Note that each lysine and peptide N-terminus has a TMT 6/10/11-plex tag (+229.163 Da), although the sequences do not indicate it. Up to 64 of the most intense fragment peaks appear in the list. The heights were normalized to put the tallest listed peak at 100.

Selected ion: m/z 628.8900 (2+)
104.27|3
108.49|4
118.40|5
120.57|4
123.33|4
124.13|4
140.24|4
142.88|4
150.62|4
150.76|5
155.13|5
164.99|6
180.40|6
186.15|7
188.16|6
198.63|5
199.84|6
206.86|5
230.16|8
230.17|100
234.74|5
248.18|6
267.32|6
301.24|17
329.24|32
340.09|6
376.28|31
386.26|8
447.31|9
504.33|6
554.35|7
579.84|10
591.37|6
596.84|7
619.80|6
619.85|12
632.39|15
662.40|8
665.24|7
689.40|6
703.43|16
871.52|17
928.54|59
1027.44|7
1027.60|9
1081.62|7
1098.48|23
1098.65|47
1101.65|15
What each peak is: 376.28 y1, 447.31 y2, 632.39 y4, 703.43 y5, 871.52 y7, 928.54 y8, 329.24 b1, 386.26 b2, 554.35 b4, 301.24 a1, 230.17 intact tag
Interpretation: VGPAAGQAK
Conf.: confident
Modifications: only the fixed ones
Molecular formula: C50[13C]8H99N13[15N]2O15
Precursor error: +0.0 ppm
Explained intensity: 51%
Bonds covered: 6 of 8
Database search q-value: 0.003
Organism: Canis lupus
Neutral mass: 1255.765 Da
Residues whose order the peaks leave open: P3-A4, G6-Q7

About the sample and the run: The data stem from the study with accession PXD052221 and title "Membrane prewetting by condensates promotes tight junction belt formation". Taxonomy: Canis lupus familiaris. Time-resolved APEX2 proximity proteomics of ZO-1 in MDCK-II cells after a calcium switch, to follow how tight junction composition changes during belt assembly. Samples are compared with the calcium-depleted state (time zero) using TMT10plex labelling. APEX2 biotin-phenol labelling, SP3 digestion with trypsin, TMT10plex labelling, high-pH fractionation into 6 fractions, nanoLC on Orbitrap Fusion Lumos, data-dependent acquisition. Recorded for this sample: strain: MDCK-II. The proteins underwent trypsin digestion. Data were collected on Orbitrap Fusion Lumos.